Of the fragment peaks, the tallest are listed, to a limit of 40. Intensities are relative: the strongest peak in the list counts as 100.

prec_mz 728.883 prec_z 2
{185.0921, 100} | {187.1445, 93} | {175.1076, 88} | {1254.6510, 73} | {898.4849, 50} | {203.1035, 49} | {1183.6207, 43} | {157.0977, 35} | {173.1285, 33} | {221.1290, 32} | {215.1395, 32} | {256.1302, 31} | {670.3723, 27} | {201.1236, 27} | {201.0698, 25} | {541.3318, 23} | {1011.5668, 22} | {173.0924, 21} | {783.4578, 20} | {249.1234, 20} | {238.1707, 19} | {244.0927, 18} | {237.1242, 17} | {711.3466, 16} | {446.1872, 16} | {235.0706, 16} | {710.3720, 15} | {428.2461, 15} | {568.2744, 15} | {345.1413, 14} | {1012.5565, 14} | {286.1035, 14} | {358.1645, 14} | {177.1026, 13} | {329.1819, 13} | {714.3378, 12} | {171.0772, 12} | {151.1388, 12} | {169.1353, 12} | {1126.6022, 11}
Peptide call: TTAGDIDIELWSK[+8.0142] (prob. 90%)
Molecular formula: C58[13C]6H101N13[15N]2O23 | Backbone bonds with an ion: 9 of 12 | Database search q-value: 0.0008 | Source protein: Spliceosome-associated protein CWC27 homolog (CWC27, Q6UX04) | Protein positions: 19-31 | Observed mass: 1455.751 Da | Order not shown by the fragments: W11-K13
Labelled peaks: 173.0924 int TA, 175.1076 a2, 185.0921 b2-H2O, 203.1035 b2, 256.1302 b3-H2O, 345.1413 int TAGD, 358.1645 int DIE, 428.2461 y3, 446.1872 b5, 541.3318 y4, 670.3723 y5, 783.4578 y6, 898.4849 y7, 1011.5668 y8, 1126.6022 y9, 1183.6207 y10, 1254.6510 y11

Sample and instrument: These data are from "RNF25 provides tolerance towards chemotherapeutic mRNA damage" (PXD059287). The analysed material came from Homo sapiens. Experimental condition: strain: HAP1; material: cells; dose: 5 µM; time: 4 hours; extract: diGly (ubiquitin remnant) peptide enrichment. Protease used: trypsin. Instrument used: Q Exactive Plus. Fragmentation used: HCD.